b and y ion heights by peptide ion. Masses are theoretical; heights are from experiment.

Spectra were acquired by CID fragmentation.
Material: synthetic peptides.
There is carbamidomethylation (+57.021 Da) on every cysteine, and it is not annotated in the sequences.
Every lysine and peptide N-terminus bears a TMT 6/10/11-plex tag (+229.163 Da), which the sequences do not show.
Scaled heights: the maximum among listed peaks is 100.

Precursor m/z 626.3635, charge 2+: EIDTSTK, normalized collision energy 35
359.21=24.0 b1
376.28=13.0 y1
472.30=13.0 b2
477.32=9.0 y2
564.36=15.0 y3
587.32=100.0 b3
665.40=92.0 y4
688.37=8.0 b4
775.40=6.0 b5
780.43=23.0 y5
876.45=6.0 b6
893.51=25.0 y6

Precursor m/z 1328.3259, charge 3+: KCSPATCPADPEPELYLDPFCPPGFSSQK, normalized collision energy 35
376.28=1.0 y1
417.75=1.0 b3++
490.27=2.0 y7++
501.79=2.0 b5++
538.80=14.0 y8++
552.32=3.0 b6++
587.43=2.0 b1
591.37=3.0 y3
618.82=3.0 y9++
632.33=6.0 b7++
678.40=6.0 y4
680.86=1.0 b8++
716.38=2.0 b9++
740.88=14.0 y11++
773.89=100.0 b10++
798.39=4.0 y12++
825.47=2.0 y5
834.49=4.0 b3
854.93=2.0 y13++
882.49=8.0 y6
886.94=12.0 b12++
936.46=2.0 y14++
979.54=8.0 y7
999.99=4.0 b14++
1002.58=7.0 b5
1056.53=11.0 b15++
1057.53=2.0 y16++
1076.59=76.0 y8
1103.63=7.0 b6
1106.05=12.0 y17++
1138.06=11.0 b16++
1170.57=7.0 y18++
1194.60=27.0 b17++
1219.10=27.0 y19++
1236.62=17.0 y9
1252.12=100.0 b18++
1263.66=23.0 b7
1276.61=5.0 y20++
1300.64=10.0 b19++
1312.13=5.0 y21++
1360.71=12.0 b8
1374.18=4.0 b20++
1383.69=6.0 y10
1431.75=9.0 b9
1440.67=11.0 y23++
1454.19=33.0 b21++
1480.75=100.0 y11
1491.20=2.0 y24++
1502.72=4.0 b22++
1526.72=1.0 y25++
1546.78=73.0 b10
1551.24=2.0 b23++
1575.24=2.0 y26++
1579.76=3.0 b24++
1595.77=25.0 y12
1618.76=1.0 y27++
1653.29=2.0 b25++
1696.81=2.0 b26++
1708.86=12.0 y13
1772.87=19.0 b12
1804.35=2.0 b28++
1871.92=8.0 y14
1985.00=2.0 y15
1998.97=2.0 b14

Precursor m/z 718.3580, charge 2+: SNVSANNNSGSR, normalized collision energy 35
317.20=26.7 b1
319.17=13.3 y3
406.20=6.7 y4
431.25=66.7 b2
503.24=46.7 y10++
520.25=13.3 y5
530.31=66.7 b3
560.26=6.7 y11++
617.35=53.3 b4
634.29=33.3 y6
688.38=100.0 b5
748.33=20.0 y7
802.43=46.7 b6
819.37=46.7 y8
906.40=100.0 y9
916.47=33.3 b7
1005.47=46.7 y10
1030.51=20.0 b8
1117.54=6.7 b9
1119.51=26.7 y11
1174.56=6.7 b10
1261.60=13.3 b11